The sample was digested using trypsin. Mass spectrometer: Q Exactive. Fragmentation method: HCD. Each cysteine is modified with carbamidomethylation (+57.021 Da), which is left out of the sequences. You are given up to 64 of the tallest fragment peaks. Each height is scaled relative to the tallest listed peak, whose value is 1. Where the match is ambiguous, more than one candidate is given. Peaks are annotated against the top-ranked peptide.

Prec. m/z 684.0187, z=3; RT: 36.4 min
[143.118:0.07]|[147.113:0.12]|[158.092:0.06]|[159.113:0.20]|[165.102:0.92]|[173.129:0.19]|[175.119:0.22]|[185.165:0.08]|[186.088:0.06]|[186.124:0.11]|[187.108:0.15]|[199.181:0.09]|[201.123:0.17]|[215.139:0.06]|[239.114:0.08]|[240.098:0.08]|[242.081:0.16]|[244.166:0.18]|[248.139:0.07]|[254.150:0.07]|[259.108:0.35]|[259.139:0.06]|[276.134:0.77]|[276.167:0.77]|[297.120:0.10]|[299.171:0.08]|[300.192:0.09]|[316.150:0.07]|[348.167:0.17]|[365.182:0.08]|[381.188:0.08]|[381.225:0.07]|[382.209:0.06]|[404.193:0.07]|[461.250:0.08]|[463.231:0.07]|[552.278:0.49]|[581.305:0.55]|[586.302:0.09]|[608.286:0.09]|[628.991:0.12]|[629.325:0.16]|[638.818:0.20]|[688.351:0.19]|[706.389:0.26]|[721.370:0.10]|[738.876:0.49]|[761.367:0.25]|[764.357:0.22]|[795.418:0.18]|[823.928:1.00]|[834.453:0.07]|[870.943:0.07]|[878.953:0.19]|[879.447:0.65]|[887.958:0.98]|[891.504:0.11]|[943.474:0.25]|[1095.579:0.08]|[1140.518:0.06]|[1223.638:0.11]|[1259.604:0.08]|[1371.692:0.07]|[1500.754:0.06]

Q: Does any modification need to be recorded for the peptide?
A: The answer is no.

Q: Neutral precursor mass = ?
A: With 1.00728 as the proton mass, (m/z − 1.00728) × 3 = 2049.034 Da.

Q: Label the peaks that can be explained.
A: y1-NH3 158.092; internal-TV-CO 173.129; y1 175.119; internal-QG 186.088; internal-TV 201.123; internal-LT 215.139; a2 248.139; b2-NH3 259.108; y2-NH3 259.139; b2 276.134; y2 276.167; internal-QGL 299.171; internal-TVD 316.150; b3 404.193; y4 552.278; y9^2 581.305; y10^2 638.818; y11^2 688.351; y12^2 738.876; y6 764.357; y13^2 795.418; y14^2 823.928; y15-NH3^2 879.447; y16-NH3^2 943.474; y10-NH3 1259.604

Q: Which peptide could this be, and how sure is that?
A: FQQGLTVDIQRPDFETR
Conf.: near certain

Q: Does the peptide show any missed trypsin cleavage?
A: The peptide contains none.

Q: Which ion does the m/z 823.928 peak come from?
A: mz=823.928; ion=y14^2; description=the last 14 residues (GLTVDIQRPDFETR), charge 2+

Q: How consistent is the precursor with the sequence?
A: Taking 684.0166 as the calculated m/z, the error equals +3.1 ppm.